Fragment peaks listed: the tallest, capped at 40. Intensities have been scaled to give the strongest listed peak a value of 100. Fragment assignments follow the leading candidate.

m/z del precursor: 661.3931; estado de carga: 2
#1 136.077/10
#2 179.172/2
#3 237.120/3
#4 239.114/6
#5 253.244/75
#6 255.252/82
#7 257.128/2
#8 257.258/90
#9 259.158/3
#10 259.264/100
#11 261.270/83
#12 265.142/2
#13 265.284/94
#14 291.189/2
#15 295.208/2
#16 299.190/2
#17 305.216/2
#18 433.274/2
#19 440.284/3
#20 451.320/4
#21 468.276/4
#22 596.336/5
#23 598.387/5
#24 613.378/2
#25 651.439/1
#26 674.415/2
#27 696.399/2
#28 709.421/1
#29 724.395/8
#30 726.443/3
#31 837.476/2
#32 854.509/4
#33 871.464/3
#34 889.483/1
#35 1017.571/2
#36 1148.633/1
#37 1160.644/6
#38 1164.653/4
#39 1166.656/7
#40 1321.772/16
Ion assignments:
451.320,y1 +K[+304.2071]
598.387,y2 +F
726.443,y4 +AG
854.509,y6 +AG
468.276,b1 +[+304.2071]-Y
596.336,b3 +AG
724.395,b5 +AG
871.464,b6 +F
709.421,y4-NH3
837.476,y6-NH3
440.284,a1
696.399,a5
1321.772,precursor
136.077,imm(Y)
305.216,intact tag
Best match: [+304.2071]-YAGAGFK[+304.2071]
Reliability: 55%
Also possible: something else 45%

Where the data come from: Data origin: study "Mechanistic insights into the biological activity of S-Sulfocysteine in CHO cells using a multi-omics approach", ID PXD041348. Species sampled: Cricetulus griseus. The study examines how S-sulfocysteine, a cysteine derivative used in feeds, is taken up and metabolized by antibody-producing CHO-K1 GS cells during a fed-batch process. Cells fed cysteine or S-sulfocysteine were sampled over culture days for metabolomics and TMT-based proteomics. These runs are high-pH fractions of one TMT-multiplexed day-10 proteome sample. Sample details: run type: fraction series; strain: CHO-K1 GS; material: cells; extract: tryptic peptides, high pH reversed-phase fraction; fraction: fraction 3. Proteins were subjected to digestion with trypsin. The experiment used timsTOF Pro as its mass spectrometer.